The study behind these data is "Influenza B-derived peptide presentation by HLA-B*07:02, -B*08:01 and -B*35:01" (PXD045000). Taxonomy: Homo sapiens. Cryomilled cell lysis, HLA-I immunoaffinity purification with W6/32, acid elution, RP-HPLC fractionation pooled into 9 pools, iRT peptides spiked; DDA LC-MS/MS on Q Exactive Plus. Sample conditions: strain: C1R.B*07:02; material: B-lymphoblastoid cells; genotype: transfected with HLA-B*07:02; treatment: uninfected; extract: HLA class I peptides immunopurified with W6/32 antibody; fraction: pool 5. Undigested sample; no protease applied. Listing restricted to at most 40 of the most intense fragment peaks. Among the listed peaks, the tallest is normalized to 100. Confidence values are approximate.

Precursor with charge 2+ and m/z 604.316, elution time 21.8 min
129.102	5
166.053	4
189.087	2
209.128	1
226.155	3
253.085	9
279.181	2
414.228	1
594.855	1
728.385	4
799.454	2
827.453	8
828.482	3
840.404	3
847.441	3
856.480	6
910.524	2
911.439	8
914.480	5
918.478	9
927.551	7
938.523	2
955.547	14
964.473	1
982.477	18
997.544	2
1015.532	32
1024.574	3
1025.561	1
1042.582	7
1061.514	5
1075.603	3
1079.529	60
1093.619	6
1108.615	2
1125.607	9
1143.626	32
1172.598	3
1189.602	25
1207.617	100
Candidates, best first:
* KPAANRAFVSM[Oxidation]: 99%
Monoisotopic mass: 1206.6179 Da; Matched intensity: 73%; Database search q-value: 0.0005; From protein: Structural maintenance of chromosomes protein 1A (SMC1A, Q14683); Residues: 72-82; Organism: Homo sapiens; Observed mass: 1206.617 Da; Residues whose order the peaks leave open: N5-F8
Annotation:
166.053: y1
253.085: y2
840.404: y7
911.439: y8
982.477: y9
1079.529: y10
226.155: b2
856.480: b8
955.547: b9
1042.582: b10
189.087: y2-CH4SO
847.441: y8-CH4SO
918.478: y9-CH4SO
964.473: y9-H2O
1015.532: y10-CH4SO
1061.514: y10-H2O
209.128: b2-NH3
279.181: b3-H2O
938.523: b9-NH3
1024.574: b10-H2O
1025.561: b10-NH3
828.482: a8
927.551: a9
1207.617: prec